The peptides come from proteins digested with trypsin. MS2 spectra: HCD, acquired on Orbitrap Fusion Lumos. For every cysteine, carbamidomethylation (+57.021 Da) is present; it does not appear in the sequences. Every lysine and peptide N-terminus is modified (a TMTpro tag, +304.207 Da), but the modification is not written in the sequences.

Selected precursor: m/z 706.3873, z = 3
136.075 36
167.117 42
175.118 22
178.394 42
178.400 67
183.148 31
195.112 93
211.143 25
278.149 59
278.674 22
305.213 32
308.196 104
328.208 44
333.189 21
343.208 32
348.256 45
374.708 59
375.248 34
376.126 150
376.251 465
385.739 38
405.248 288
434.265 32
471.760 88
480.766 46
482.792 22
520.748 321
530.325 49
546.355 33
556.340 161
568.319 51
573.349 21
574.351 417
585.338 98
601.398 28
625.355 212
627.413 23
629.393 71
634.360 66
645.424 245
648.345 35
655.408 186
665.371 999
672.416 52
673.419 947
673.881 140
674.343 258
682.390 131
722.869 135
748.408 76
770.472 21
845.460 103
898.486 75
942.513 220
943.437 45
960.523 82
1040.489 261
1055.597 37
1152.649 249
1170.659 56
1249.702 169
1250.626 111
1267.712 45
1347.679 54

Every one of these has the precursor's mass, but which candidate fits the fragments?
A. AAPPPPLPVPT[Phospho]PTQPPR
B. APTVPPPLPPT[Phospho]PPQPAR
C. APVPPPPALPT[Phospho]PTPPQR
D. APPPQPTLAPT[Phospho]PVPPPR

Answer: B
A count of matched b and y ions gives 2 for A, 16 for B, 2 for C and 2 for D.

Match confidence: 99%
Assigned peaks:
ion	m/z
y6	665.37
b4	673.42
b1	376.25
b3	574.35
y9++	520.75
int(PPPL)	405.25
y9	1040.49
y12++	674.34
y11-H3PO4	1152.65
a4	645.42
y9-H3PO4	942.51
y12-H3PO4++	625.36
b4-H2O	655.41
y12-H3PO4	1249.70
b3-H2O	556.34
int(PPT[Phospho])	376.13
y13-H3PO4++	673.88
y13++	722.87
y11	1250.63
int(PPL)	308.20
y8-H3PO4	845.46
int(PP)	195.11
y9-H3PO4++	471.76
y7-H3PO4	748.41
y7-H3PO4++	374.71
y12	1347.68
y5	568.32
a1	348.26
y8	943.44
int(PP-CO)	167.12
y10-H3PO4	1055.60
y6-NH3	648.35
a3	546.36
y3	343.21
whole tag	305.21
int(PL-CO)	183.15
int(PL)	211.14
y1	175.12
y6++	333.19
b5	770.47